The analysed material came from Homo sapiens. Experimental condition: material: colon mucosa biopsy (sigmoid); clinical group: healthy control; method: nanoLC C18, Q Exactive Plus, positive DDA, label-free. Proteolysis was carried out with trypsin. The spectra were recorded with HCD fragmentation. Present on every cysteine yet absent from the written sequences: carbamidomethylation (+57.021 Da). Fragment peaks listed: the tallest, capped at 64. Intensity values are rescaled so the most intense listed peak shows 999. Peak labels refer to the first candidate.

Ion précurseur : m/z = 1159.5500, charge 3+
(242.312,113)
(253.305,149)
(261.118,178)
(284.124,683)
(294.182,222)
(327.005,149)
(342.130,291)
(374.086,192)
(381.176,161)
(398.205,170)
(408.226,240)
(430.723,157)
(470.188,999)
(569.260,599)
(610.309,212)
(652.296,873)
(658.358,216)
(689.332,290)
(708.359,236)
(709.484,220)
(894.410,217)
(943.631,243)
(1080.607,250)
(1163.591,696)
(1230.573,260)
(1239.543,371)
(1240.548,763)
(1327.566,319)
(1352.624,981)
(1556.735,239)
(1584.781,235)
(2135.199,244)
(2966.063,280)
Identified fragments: 294.182 = y2+, 408.226 = y3+, 652.296 = y5+, 1239.543 = y10+, 1352.624 = y11+, 398.205 = b5-H2O+, 342.130 = int. PDE, 470.188 = int. PDEQ, 569.260 = int. PDEQV, 1240.548 = y10+ iso1
Best candidate: SAGTVELDDQIQANLPDEQVLSEEEIDENFK selected as M+1 (45%); alternatively SAGTVELDDQIQAN(+0.98)LPDEQVLSEEEIDENFK (5%)
Observed mass: 3475.628 Da (M+1 peak)